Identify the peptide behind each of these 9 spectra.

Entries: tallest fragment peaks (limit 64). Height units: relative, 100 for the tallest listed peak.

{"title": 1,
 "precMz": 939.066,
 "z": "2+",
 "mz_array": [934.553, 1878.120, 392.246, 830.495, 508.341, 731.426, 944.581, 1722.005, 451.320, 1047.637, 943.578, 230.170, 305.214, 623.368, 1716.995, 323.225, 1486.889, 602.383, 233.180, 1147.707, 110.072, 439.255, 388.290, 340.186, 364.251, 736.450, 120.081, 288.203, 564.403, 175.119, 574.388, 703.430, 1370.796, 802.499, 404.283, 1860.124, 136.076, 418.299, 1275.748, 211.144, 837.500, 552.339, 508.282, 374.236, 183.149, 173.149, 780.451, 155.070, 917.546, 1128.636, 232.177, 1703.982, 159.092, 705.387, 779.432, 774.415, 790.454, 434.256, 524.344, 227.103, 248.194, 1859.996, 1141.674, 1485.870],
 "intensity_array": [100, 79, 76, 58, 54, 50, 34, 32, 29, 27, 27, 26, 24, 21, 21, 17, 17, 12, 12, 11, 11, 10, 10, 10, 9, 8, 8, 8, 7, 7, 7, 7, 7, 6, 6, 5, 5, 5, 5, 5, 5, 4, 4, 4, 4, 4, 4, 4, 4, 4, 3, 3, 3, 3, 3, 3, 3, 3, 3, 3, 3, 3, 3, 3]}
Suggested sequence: [TMTpro]-SPLEVLPTIDGK[TMTpro]
Assignment confidence: 99%
Elemental formula: C73[13C]14H147N15[15N]4O25; Bond coverage: 10 of 11; Organism: Python bivittatus; Precursor neutral mass: 1876.117 Da
Assigned peaks: y6 934.553, b1 392.246, b5 830.495, y2 508.341, b4 731.426, y1 451.320, y7 1047.637, b6 943.578, tag ion 305.214, y3 623.368, b3 602.383, int PLEV 439.255, int PLE 340.186, a1 364.251, y4 736.450, a3 574.388, a4 703.430, a5 802.499, y9 1275.748, int PL 211.144, y5 837.500, int PLEVL 552.339, int PL-CO 183.149, b8 1141.674

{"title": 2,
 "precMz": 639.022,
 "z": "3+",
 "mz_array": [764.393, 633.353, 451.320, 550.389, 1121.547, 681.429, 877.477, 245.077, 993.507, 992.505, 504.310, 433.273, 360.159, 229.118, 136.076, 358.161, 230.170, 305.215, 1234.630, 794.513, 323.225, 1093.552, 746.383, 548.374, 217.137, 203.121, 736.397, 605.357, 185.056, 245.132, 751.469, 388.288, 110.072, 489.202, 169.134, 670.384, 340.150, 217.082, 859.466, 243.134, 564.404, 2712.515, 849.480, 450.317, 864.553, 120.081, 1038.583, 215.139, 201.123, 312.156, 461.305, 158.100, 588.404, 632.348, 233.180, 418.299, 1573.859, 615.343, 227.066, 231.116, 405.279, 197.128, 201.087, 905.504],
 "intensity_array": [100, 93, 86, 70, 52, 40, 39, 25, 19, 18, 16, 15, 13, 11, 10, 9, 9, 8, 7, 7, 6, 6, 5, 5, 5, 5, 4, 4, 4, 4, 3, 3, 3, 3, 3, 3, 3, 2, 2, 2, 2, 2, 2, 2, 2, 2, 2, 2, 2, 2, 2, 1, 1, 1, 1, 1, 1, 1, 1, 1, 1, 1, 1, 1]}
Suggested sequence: [TMTpro]-QAEMLDELMVK[TMTpro]
Assignment confidence: 99%
Elemental formula: C71[13C]14H145N15[15N]4O25S2; Bond coverage: 10 of 10; Organism: Python bivittatus; Precursor neutral mass: 1914.044 Da
Assigned peaks: b4 764.393, b3 633.353, y1 451.320, y2 550.389, b7 1121.547, y3 681.429, b5 877.477, int DE 245.077, b6 isotope 993.507, b6 992.505, b2 504.310, b1 433.273, int MLD 360.159, int LD 229.118, int LDE 358.161, tag ion 305.215, b8 1234.630, y4 794.513, a7 1093.552, b4-H2O 746.383, int ML-CO 217.137, int MV-CO 203.121, a4 736.397, a3 605.357, int ML 245.132, int EMLD 489.202, int LDE-H2O 340.150, int DE-CO 217.082, b5-H2O 859.466, int EL 243.134, a5 849.480, y6 1038.583, int EL-CO 215.139, int LD-CO 201.123, b3-H2O 615.343, int DE-H2O 227.066, int MV 231.116, a1 405.279, int AE 201.087

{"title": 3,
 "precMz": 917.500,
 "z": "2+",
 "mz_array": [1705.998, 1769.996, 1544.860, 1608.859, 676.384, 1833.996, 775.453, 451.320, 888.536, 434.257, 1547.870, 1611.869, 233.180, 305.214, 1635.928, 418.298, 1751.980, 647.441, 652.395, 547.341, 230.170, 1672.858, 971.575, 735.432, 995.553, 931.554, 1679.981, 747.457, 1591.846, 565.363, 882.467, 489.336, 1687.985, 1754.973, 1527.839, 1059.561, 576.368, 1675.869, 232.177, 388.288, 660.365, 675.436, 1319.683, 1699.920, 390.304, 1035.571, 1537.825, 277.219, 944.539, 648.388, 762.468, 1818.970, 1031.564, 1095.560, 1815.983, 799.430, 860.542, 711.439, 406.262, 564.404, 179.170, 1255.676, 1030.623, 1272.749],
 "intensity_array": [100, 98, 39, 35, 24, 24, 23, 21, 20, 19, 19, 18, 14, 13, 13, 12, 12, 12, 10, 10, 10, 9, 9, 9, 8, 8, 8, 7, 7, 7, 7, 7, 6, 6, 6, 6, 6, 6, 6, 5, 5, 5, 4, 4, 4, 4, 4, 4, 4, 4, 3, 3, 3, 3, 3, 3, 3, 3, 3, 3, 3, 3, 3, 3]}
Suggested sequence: [TMTpro]-LASVM[Oxidation]ADDM[Oxidation]LK[TMTpro]
Assignment confidence: 90%
Elemental formula: C66[13C]14H138N14[15N]4O25S2; Bond coverage: 7 of 10; Organism: Python bivittatus; Precursor neutral mass: 1832.985 Da
Assigned peaks: parent 1833.996, y1 451.320, tag ion 305.214, b1 418.298, a4 647.441, b2 489.336, b8-CH4SO 1059.561, b3 576.368, b4 675.436, b10-CH4SO 1319.683, a1 390.304, b7-CH4SO 944.539, y4-CH4SO 762.468, y7-CH4SO 1095.560, y3 711.439, y2 564.404

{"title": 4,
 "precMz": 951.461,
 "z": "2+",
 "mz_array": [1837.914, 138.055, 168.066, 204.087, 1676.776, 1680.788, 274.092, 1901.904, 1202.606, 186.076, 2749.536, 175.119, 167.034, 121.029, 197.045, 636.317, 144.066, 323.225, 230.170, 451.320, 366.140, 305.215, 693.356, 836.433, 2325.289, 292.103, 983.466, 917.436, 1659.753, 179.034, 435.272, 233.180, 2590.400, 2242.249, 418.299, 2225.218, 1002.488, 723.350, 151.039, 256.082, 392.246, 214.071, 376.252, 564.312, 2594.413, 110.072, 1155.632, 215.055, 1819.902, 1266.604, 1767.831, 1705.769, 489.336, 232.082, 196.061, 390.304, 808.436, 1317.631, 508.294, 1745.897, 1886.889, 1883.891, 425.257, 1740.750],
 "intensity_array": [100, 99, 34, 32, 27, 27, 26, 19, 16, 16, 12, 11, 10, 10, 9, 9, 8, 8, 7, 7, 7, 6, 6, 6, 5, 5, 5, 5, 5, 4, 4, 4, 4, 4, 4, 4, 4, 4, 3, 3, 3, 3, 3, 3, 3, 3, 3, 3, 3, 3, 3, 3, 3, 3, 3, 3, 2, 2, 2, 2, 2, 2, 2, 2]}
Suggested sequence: [TMTpro]-SEDSLM[Oxidation]PEEEFLR
Assignment confidence: 90%
Elemental formula: C75[13C]7H129N17[15N]2O30S; Bond coverage: 9 of 12; Organism: Python bivittatus; Precursor neutral mass: 1900.907 Da
Assigned peaks: parent 1901.904, y10-CH4SO 1202.606, y1 175.119, b3 636.317, tag ion 305.215, y5 693.356, b5 836.433, b6 983.466, y3 435.272, y8-CH4SO 1002.488, b4 723.350, b1 392.246, y4 564.312, y10 1266.604, a5 808.436, y11-CH4SO 1317.631

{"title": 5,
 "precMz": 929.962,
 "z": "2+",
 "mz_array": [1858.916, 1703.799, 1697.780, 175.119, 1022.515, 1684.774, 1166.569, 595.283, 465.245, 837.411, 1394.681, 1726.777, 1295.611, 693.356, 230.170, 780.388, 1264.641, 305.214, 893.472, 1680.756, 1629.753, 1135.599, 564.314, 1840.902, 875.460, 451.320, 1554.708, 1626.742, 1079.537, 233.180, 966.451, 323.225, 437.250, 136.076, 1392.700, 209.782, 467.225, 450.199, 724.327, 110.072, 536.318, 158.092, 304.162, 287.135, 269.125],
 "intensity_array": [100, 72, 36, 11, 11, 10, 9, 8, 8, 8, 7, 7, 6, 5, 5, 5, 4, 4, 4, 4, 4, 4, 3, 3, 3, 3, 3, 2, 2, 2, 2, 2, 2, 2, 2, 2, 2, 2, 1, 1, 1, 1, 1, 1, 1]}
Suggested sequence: [TMTpro]-C[Carbamidomethyl]VESLELEQYER
Assignment confidence: 99%
Elemental formula: C73[13C]7H128N18[15N]2O28S; Bond coverage: 11 of 11; Organism: Python bivittatus; Precursor neutral mass: 1857.909 Da
Assigned peaks: parent 1858.916, y1 175.119, b6 1022.515, y9 1166.569, y4 595.283, b1 465.245, y6 837.411, y11 1394.681, y10 1295.611, b3 693.356, b4 780.388, b8 1264.641, tag ion 305.214, b5 893.472, b7 1135.599, b2 564.314, b5-H2O 875.460, y8 1079.537, y7 966.451, a1 437.250, imm Y 136.076, b9 1392.700, y3 467.225, y3-NH3 450.199, y5 724.327, a2 536.318, y1-NH3 158.092, y2 304.162, y2-NH3 287.135

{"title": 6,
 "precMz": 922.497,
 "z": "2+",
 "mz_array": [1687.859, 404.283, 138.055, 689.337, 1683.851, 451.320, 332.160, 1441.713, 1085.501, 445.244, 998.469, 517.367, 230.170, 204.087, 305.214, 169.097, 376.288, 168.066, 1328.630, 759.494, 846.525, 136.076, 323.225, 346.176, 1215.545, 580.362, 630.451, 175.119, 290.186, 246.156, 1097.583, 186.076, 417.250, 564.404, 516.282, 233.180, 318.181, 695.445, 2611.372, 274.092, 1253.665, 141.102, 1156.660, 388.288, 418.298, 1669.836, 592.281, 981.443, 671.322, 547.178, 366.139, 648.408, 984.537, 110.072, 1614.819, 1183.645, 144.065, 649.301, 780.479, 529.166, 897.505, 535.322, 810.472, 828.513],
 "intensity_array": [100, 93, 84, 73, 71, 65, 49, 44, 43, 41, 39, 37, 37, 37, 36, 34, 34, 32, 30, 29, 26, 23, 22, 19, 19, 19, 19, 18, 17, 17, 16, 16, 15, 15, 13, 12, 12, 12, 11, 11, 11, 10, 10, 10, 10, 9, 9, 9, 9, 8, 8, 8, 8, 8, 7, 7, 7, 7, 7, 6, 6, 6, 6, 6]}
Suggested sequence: [TMTpro]-VILESPPDQWEAR
Assignment confidence: 99%
Elemental formula: C77[13C]7H131N19[15N]2O25; Bond coverage: 8 of 12; Organism: Python bivittatus; Precursor neutral mass: 1842.979 Da
Assigned peaks: b1 404.283, y5 689.337, y9 1085.501, y8 998.469, b2 517.367, tag ion 305.214, a1 376.288, b4 759.494, b5 846.525, b3 630.451, y1 175.119, y2 246.156, y8-NH3 981.443, y5-H2O 671.322, b5-H2O 828.513

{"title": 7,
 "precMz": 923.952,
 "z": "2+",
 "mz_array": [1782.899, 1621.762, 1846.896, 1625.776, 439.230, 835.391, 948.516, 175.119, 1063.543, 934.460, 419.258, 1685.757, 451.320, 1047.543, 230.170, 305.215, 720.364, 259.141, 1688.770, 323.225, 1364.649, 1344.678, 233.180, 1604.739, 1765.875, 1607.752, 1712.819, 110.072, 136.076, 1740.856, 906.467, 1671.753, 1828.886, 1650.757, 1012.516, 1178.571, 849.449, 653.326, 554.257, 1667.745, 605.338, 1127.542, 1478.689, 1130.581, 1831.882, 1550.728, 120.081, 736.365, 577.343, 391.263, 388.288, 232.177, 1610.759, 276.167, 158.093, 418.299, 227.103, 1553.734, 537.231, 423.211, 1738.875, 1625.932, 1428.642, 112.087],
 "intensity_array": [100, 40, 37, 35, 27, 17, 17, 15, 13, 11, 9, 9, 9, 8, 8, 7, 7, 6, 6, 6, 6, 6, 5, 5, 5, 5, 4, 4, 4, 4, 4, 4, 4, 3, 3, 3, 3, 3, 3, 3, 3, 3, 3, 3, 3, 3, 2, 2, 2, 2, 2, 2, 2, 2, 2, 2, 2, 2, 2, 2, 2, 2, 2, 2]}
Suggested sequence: [TMTpro]-NWDDVLM[Oxidation]VDYTR
Assignment confidence: 99%
Elemental formula: C75[13C]7H124N18[15N]2O26S; Bond coverage: 11 of 11; Organism: Python bivittatus; Precursor neutral mass: 1845.889 Da
Assigned peaks: parent 1846.896, y3 439.230, b4 835.391, y8-CH4SO 948.516, y1 175.119, y9-CH4SO 1063.543, b5 934.460, b1 419.258, b6 1047.543, tag ion 305.215, b3 720.364, y2-NH3 259.141, y11-CH4SO 1364.649, b9-CH4SO 1344.678, imm Y 136.076, a5 906.467, y8 1012.516, y10-CH4SO 1178.571, y7-CH4SO 849.449, y5 653.326, y4 554.257, b2 605.338, y9 1127.542, b7-CH4SO 1130.581, y6-CH4SO 736.365, a2 577.343, a1 391.263, y2 276.167, y1-NH3 158.093, b10-H2O 1553.734, y4-NH3 537.231, y11 1428.642, imm R-NH3 112.087

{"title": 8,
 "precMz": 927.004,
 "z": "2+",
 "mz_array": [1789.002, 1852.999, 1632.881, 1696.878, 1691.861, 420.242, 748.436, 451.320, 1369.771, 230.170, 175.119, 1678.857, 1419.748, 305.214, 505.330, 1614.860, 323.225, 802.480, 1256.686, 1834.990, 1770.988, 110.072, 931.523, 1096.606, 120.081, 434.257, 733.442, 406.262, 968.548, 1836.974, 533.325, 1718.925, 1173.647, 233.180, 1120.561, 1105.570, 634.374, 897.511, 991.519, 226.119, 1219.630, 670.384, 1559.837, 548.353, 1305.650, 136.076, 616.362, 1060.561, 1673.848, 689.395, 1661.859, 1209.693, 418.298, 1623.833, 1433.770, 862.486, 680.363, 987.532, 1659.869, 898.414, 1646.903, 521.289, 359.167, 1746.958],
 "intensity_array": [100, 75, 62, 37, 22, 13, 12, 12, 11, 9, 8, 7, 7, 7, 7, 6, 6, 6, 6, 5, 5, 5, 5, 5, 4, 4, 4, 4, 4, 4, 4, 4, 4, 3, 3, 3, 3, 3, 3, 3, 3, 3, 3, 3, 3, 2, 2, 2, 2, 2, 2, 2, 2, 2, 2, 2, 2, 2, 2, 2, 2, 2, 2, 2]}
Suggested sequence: [TMTpro]-DIM[Oxidation]LEELSLLSNR
Assignment confidence: 90%
Elemental formula: C73[13C]7H138N18[15N]2O27S; Bond coverage: 8 of 12; Organism: Python bivittatus; Precursor neutral mass: 1851.993 Da
Assigned peaks: parent 1852.999, b1 420.242, y12-CH4SO 1369.771, y1 175.119, tag ion 305.214, a2 505.330, y7 802.480, y11-CH4SO 1256.686, y8 931.523, b2 533.325, y10 1173.647, b3-CH4SO 616.362, y9 1060.561, y6 689.395, b12-NH3 1661.859, y12 1433.770, b3 680.363, b6-CH4SO 987.532, y3-NH3 359.167

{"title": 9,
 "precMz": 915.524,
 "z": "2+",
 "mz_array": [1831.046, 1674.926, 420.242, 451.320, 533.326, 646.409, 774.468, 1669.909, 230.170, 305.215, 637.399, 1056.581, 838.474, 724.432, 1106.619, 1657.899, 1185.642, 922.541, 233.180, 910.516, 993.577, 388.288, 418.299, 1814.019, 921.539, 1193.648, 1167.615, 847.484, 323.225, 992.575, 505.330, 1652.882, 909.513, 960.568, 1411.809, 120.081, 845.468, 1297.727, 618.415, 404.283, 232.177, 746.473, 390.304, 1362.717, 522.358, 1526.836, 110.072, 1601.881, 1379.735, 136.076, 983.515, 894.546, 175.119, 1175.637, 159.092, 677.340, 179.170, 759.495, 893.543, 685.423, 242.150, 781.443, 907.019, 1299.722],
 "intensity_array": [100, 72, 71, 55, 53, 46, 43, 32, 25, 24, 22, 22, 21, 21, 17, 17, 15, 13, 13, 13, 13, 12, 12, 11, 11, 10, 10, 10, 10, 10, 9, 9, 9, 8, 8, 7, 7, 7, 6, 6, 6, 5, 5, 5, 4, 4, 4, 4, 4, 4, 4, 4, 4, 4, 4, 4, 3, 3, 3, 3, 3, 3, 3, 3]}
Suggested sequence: [TMTpro]-DIIQFANSWK[TMTpro]
Assignment confidence: 99%
Elemental formula: C73[13C]14H134N16[15N]4O22; Bond coverage: 9 of 9; Organism: Python bivittatus; Precursor neutral mass: 1829.033 Da
Assigned peaks: b1 420.242, y1 451.320, b2 533.326, b3 646.409, b4 774.468, tag ion 305.215, y2 637.399, y6 1056.581, y4 838.474, y3 724.432, b7 1106.619, b5 921.539, b8 1193.648, y7-NH3 1167.615, b6 992.575, a2 505.330, y5 909.513, imm F 120.081, y8 1297.727, a3 618.415, a4 746.473, b9 1379.735, b8-H2O 1175.637, imm W 159.092, a5 893.543, int IQ 242.150, parent-NH3++ 907.019

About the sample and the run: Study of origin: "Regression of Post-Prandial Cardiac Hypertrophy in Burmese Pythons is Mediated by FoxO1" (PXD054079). Species of origin: Python bivittatus. The study asks how post-prandial cardiac hypertrophy in Burmese pythons regresses during fasting after a meal. Python ventricular tissue from several feeding timepoints (2 pythons per timepoint, 2 preparations per ventricle) was profiled by TMT-based proteomics alongside transcriptomics, and FoxO1 function was tested in cultured cardiomyocytes treated with post-fed python plasma. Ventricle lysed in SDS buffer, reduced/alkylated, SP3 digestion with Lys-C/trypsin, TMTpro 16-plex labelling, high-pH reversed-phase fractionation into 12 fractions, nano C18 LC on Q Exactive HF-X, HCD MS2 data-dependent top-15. Digestion of the proteins employed trypsin. The mass spectrometer was Q Exactive HF-X. Fragment m/z values are singly charged equivalents where a charge could be assigned, and as recorded otherwise.